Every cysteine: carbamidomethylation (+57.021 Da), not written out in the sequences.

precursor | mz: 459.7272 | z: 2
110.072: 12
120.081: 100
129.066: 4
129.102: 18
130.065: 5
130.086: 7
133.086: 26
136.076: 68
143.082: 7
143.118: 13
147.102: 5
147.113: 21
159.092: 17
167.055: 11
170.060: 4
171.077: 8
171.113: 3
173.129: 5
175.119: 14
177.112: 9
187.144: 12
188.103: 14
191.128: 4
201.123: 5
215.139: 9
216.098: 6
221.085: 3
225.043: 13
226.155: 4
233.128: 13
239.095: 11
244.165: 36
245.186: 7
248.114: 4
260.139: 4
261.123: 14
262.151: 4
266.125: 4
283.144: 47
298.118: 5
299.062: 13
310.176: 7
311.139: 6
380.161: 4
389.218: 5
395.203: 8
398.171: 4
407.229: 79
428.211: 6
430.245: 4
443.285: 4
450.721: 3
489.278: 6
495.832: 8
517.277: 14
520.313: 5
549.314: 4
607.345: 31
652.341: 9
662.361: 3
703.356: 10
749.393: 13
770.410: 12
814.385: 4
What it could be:
1. NTWSWPK: almost certain, 98%
Calculated monoisotopic mass: 917.4396 Da
Error: +0.3 ppm
Matched intensity: 18%
Protein match: Glycoside hydrolase family 63 protein (A0A0F7SUM5)
Observed mass: 917.440 Da
Fragment annotation:
y1-H2O	129.102
y1-NH3	130.086
y1	147.113
imm(W)	159.092
a2	188.103
b2	216.098
y2-H2O	226.155
y2	244.165
y3	430.245
precursor-H2O++	450.721
y4	517.277
y5	703.356
Apparently also in the isolation window: FYSLPYK, charge 2, m/z 459.24; its peaks: y2 310.176, b2 311.139, b3 398.171, y3 407.229, y4 520.313, y5 607.345, y6 770.410

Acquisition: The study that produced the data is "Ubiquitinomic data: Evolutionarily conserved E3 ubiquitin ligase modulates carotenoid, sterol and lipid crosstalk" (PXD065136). The biological material was derived from Phaffia rhodozyma. The sample: strain: CBS 6938; genotype: wild type; material: cells; time: 12 h culture; extract: K-ε-GG ubiquitin remnant peptide enrichment. Proteolysis was carried out with trypsin. Fragmentation: HCD; instrument: Q Exactive HF-X.